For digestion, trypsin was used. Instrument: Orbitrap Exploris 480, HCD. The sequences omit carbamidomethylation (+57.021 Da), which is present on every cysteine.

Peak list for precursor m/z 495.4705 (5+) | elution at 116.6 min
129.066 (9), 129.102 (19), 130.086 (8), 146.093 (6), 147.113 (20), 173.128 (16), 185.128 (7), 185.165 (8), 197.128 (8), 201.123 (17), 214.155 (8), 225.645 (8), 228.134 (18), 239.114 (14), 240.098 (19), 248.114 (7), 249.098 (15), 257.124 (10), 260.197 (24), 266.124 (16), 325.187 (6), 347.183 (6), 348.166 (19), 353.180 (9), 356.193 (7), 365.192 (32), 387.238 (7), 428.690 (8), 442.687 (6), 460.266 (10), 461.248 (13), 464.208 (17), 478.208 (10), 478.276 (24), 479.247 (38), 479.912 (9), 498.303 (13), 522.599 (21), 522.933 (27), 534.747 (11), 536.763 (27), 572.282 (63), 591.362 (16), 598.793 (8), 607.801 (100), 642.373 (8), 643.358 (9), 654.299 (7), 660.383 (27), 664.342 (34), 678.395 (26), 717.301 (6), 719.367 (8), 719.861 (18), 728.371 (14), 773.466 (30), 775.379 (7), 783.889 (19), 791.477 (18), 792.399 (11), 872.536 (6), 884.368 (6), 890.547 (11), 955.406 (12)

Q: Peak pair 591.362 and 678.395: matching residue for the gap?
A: The distance between the peaks is 87.033, which fits the residue mass of serine (S), 87.032.

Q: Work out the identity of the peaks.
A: 147.113 [y1], 260.197 [y2], 498.303 [y4], 479.247 [y8^2], 536.763 [y9^2], 572.282 [y10^2], 607.801 [y11^2], 664.342 [y12^2], 728.371 [y13^2], 792.399 [y14^2], 266.124 [b2], 365.192 [b3], 478.276 [b4], 591.362 [b5], 678.395 [b6], 791.477 [b7], 890.547 [b8], 129.102 [y1-H2O], 130.086 [y1-NH3], 598.793 [y11-H2O^2], 719.367 [y13-H2O^2], 719.861 [y13-NH3^2], 783.889 [y14-NH3^2], 248.114 [b2-H2O], 249.098 [b2-NH3], 347.183 [b3-H2O], 348.166 [b3-NH3], 460.266 [b4-H2O], 461.248 [b4-NH3], 660.383 [b6-H2O], 773.466 [b7-H2O], 387.238 [b7-H2O^2], 872.536 [b8-H2O], 173.128 [int(LS-CO)], 185.128 [int(LA)], 201.123 [int(LS)], 228.134 [int(VQ)], 239.114 [int(TH)], 257.124 [int(QQ)], 356.193 [int(VQQ)]

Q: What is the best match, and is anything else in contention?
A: QHVLLSLVQQLAADMGRDTHLK, secure

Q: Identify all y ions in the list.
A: y1, y2, y4, y8, y9, y10, y11, y12, y13 and y14.

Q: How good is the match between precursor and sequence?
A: Referenced to the computed m/z of 495.4727, the error is -4.4 ppm.